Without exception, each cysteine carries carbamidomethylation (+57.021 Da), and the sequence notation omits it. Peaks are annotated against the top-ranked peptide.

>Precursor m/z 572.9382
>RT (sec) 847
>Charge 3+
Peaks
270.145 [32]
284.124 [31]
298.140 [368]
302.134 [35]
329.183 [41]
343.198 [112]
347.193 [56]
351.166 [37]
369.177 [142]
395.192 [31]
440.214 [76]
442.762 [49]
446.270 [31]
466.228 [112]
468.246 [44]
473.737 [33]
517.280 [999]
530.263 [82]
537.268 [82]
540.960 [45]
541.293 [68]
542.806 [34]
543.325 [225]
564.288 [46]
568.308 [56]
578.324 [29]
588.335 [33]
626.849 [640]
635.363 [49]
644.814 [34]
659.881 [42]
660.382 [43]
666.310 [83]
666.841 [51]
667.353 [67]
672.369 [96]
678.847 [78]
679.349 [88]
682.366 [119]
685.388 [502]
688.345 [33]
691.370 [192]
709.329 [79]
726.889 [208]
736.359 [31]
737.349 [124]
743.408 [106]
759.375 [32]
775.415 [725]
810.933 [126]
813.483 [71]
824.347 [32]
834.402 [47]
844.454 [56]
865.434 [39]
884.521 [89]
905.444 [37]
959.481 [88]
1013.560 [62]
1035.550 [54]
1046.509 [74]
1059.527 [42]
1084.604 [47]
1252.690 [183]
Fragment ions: 834.40: y7; 1059.53: y9; 530.26: y9++; 678.85: y12++; 736.36: y13++; 679.35: y12++ isotope
Ranking: {"MNDPLSPQSNDSQKR": "very likely, 90%"}
Calculated monoisotopic mass: 1715.7897 Da; Matched intensity: 5%; Cleavages seen: 4 of 14; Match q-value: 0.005; Protein match: Membrane protein insertase YidC (yidC, Q1CVG1); Residues: 1-15; Neutral mass: 1715.793 Da
Likely also present: VSDTAEPSALR/2 at m/z 573.29, with 302.13: b3; 446.27: y4; 543.33: y5; 672.37: y6; 743.41: y7; 844.45: y8; 959.48: y9; 1046.51: y10

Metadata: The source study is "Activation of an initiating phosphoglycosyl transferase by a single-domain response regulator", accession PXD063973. Sample source (organism): Myxococcus xanthus DK 1622. Cleaved with trypsin. Peptides were fragmented with HCD and the spectra were recorded on Orbitrap Exploris 480.